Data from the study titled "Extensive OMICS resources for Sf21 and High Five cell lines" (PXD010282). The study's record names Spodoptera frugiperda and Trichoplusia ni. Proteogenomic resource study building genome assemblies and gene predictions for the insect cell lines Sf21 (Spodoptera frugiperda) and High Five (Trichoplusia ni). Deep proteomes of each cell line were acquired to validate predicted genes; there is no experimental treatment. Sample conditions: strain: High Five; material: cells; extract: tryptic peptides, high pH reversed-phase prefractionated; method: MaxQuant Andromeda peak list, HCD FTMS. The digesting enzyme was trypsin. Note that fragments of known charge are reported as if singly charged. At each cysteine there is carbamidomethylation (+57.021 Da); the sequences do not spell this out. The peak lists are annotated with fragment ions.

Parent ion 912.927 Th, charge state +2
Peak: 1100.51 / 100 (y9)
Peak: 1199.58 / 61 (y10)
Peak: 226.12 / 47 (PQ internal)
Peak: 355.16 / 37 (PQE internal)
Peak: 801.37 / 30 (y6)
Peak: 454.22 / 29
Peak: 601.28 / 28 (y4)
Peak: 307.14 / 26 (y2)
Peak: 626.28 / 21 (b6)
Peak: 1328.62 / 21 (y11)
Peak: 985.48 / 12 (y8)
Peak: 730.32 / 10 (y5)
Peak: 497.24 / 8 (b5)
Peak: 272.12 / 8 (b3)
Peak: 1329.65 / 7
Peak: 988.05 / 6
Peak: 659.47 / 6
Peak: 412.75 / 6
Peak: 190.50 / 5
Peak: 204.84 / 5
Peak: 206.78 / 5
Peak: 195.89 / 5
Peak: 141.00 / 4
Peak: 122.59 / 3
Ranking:
1. VGDPQEVN[Deamidated]AIAEFFCK: 0.99
Chemical formula: C81H121N19O27S | Calculated monoisotopic mass: 1823.8400 Da | Matched intensity: 84% | From protein: Fatty acid synthase (LOC113498344, A0A7E5W0P0) | Location: 311-326 | Precursor neutral mass: 1823.839 Da